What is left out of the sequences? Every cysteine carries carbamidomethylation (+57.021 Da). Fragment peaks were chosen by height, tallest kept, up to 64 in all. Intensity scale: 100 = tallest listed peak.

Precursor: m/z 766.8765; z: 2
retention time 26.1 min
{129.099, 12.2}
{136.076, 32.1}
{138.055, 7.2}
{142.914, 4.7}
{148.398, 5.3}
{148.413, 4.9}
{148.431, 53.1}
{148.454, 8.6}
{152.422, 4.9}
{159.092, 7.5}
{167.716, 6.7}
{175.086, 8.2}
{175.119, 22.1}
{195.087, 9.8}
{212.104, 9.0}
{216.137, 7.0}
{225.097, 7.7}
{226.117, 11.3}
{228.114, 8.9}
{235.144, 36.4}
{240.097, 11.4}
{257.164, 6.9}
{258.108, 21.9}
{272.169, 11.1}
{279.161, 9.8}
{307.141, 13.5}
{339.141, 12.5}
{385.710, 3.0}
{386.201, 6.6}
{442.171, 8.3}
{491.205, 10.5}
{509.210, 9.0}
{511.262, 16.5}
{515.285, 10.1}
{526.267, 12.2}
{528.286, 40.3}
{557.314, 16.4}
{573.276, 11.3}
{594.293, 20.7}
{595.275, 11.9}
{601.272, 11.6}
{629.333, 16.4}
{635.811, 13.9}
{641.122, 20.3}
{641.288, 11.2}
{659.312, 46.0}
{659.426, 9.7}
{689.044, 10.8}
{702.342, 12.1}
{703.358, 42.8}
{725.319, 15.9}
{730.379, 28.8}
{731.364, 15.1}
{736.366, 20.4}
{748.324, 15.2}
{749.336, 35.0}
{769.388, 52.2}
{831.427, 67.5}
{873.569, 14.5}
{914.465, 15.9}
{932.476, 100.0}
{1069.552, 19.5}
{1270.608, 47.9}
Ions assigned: 136.076: Y immonium, 175.119: y1, 225.097: internal SH, 226.117: internal PQ, 235.144: a2, 339.141: internal GGSH, 511.262: y4-NH3, 526.267: y9-H2O^2+, 528.286: y4, 573.276: a6, 601.272: b6, 629.333: y5, 635.811: y12^2+, 730.379: y6, 831.427: y7, 914.465: y8-H2O, 932.476: y8, 1270.608: y12
Best hit: YVGGSHTTTTPQQR
Match probability: 0.99
Elemental formula: C64H101N21O23 | Share of listed intensity explained: 43% | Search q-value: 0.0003 | Residues the ladder does not order: Y1-V2, G3-H6, P11-Q13

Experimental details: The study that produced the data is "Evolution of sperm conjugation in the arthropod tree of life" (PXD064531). Experimental condition: organism: Cuerna striata; material: spermatostyles (pooled from several males); extract: SDS-PAGE gel slice, in-gel tryptic digest; fraction: gel slice 4. The peptides result from digestion with trypsin. MS used: Orbitrap Fusion Lumos.